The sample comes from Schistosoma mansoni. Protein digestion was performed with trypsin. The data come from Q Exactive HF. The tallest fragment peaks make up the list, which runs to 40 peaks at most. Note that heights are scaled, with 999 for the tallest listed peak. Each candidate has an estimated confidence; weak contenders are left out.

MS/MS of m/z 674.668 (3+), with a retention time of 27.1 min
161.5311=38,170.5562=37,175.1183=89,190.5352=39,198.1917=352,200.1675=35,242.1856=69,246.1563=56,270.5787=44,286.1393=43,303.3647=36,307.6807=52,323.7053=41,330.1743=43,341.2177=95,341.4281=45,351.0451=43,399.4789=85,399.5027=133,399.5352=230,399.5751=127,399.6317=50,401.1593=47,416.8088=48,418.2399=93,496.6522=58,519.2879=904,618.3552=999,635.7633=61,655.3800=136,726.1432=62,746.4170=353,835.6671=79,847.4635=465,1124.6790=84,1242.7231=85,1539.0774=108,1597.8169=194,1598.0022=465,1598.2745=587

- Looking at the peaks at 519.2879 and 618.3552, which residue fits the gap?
  That is a gap of 99.0673, so it matches valine (V) (residue mass 99.0684).

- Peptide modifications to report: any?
  Yes. Present: oxidation on M11.

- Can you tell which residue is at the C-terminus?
  It is arginine (R).

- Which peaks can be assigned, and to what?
  175.1183 -> y1 | 242.1856 -> b2 | 246.1563 -> y2 | 286.1393 -> internal-DAV | 330.1743 -> y3-NH3 | 418.2399 -> y4 | 519.2879 -> y5 | 618.3552 -> y6 | 655.3800 -> b6 | 746.4170 -> y7 | 847.4635 -> y8

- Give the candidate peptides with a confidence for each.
  IKQDAVDSGNM[+15.9949]TQVTATAR
Confidence: firm, 99%